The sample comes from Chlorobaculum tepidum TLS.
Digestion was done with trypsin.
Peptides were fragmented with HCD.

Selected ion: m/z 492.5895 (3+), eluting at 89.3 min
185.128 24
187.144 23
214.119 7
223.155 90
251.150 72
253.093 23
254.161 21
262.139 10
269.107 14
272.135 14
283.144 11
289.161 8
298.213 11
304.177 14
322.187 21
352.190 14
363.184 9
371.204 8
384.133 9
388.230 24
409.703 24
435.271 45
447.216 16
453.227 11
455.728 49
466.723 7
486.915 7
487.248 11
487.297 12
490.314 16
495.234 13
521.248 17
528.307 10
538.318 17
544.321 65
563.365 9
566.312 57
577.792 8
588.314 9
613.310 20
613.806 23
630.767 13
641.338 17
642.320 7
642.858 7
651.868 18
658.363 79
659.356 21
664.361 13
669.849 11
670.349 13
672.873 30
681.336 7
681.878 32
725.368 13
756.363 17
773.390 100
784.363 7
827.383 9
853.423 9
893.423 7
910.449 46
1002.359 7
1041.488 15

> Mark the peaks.
mz,ion
289.16,y2 +NR
388.23,y3 +V
487.30,y4 +V
544.32,y5 +G
658.36,y6 +N
773.39,y7 +D
910.45,y8 +H
455.73,y8++
1041.49,y9 +M
521.25,y9++
577.79,y10++ +L
613.31,y11++ +A
669.85,y12++ +L
251.15,b2 +HL
322.19,b3 +A
435.27,b4 +L
566.31,b5 +M
352.19,b6++ +H
409.70,b7++ +D
466.72,b8++ +N
495.23,b9++ +G
272.14,y2-NH3
371.20,y3-NH3
641.34,y6-NH3
756.36,y7-NH3
893.42,y8-NH3
447.22,y8-NH3++
304.18,b3-H2O
642.32,b12-H2O++
223.16,a2
538.32,a5
486.92,parent-NH3+++
185.13,internal LA
214.12,internal VN
253.09,internal HD
269.11,internal MH
298.21,internal LAL
384.13,internal MHD
453.23,internal ALMH
487.25,parent-NH3+++ isotope
613.81,y11++ isotope
670.35,y12++ isotope

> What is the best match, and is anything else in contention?
HLALMHDNGVVNR
Est. probability: 99%